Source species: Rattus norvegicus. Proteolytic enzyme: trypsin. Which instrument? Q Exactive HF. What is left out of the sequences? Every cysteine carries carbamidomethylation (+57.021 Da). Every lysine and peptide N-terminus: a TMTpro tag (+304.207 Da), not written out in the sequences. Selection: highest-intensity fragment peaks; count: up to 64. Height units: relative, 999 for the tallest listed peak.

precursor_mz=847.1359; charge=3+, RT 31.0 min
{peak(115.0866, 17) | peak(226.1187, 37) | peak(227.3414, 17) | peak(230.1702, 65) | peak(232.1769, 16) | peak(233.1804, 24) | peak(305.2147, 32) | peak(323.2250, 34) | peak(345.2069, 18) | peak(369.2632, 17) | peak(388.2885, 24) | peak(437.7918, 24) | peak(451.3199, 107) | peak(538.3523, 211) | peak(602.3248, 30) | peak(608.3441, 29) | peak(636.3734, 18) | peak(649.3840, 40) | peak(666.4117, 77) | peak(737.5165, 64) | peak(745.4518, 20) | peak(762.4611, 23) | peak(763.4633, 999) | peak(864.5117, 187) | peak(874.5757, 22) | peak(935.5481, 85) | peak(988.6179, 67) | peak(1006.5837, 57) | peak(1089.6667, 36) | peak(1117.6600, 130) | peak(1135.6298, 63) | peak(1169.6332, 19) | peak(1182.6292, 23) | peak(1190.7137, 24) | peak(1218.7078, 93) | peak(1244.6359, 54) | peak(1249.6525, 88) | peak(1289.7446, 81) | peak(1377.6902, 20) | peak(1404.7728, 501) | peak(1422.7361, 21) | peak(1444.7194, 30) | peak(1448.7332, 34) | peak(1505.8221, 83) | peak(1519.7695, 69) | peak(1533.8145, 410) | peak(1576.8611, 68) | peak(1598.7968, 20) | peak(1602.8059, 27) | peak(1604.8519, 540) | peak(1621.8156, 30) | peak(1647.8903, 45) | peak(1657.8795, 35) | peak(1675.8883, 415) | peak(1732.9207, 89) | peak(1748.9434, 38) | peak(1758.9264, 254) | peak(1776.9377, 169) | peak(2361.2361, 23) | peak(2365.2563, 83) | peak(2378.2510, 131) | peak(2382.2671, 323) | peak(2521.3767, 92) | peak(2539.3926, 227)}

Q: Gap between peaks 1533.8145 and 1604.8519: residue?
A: Measured gap 71.0374 versus residue mass 71.0371: a match to alanine (A).

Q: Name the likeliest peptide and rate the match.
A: KHNETADEAATPQSK
Posterior probability: 99%

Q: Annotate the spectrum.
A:
451.3199	y1
538.3523	y2
666.4117	y3
763.4633	y4
864.5117	y5
935.5481	y6
1006.5837	y7
1135.6298	y8
1422.7361	y11
737.5165	b1
369.2632	b1^2
874.5757	b2
437.7918	b2^2
988.6179	b3
1117.6600	b4
1218.7078	b5
1289.7446	b6
1404.7728	b7
1533.8145	b8
1604.8519	b9
1675.8883	b10
1776.9377	b11
649.3840	y3-NH3
745.4518	y4-H2O
636.3734	b6-H2O^2
1657.8795	b10-H2O
1758.9264	b11-H2O
1089.6667	a4
1190.7137	a5
1505.8221	a8
1576.8611	a9
1647.8903	a10
1748.9434	a11
2539.3926	precursor
226.1187	int. PQ
305.2147	cleaved tag

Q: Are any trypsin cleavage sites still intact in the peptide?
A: No cut occurred after K1, so the count is 1.

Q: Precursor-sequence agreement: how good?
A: Theory gives m/z 847.1359; the error is then 0.0 ppm.

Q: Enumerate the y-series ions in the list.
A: y1, y2, y3, y4, y5, y6, y7, y8 and y11.